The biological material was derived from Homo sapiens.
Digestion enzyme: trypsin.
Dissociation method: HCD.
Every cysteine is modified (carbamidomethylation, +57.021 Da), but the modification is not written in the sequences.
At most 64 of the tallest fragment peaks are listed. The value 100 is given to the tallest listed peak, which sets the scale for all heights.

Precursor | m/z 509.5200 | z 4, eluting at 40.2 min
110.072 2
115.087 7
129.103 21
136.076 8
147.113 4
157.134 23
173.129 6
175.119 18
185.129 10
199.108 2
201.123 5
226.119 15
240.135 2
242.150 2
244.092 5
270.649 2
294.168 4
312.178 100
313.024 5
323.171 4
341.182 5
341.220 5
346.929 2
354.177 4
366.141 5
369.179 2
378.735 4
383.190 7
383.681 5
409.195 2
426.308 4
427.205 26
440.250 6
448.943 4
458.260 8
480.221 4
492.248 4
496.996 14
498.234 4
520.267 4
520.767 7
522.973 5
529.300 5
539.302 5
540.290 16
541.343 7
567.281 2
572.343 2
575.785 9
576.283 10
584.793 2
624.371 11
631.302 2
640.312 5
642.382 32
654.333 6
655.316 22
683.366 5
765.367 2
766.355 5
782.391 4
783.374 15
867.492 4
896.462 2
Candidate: ALKIDTPQQGSIQDIN[+0.9840]HR, probability 0.99
PTMs: deamidation on N16 | Calculated monoisotopic mass: 2034.0494 Da | Error: +0.7 ppm | Bond coverage: 14 of 17 | From protein: Interleukin-36 alpha (IL36A, Q9UHA7) | Protein's organism: Homo sapiens | Precursor neutral mass: 2034.051 Da
Labelled peaks: imm. H (110.072) | a2 (157.134) | int. SI-28 (173.129) | y1 (175.119) | b2 (185.129) | int. TP (199.108) | int. SI (201.123) | int. PQ (226.119) | int. IQ (242.150) | int. QD (244.092) | y4^2 (270.649) | y2-18 (294.168) | y2 (312.178) | int. PQQ (354.177) | y6-18^2 (383.190) | y6-17^2 (383.681) | y3-18 (409.195) | b4 (426.308) | y3 (427.205) | int. KIDT (458.260) | y8^2 (492.248) | int. PQQGS (498.234) | y9^2 (520.767) | y4 (540.290) | b5 (541.343) | y10-18^2 (575.785) | y10-17^2 (576.283) | y10^2 (584.793) | b6-18 (624.371) | y11-17^2 (640.312) | b6 (642.382) | y5 (655.316) | y6-18 (765.367) | y6-17 (766.355) | y6 (783.374) | b8 (867.492) | y7 (896.462)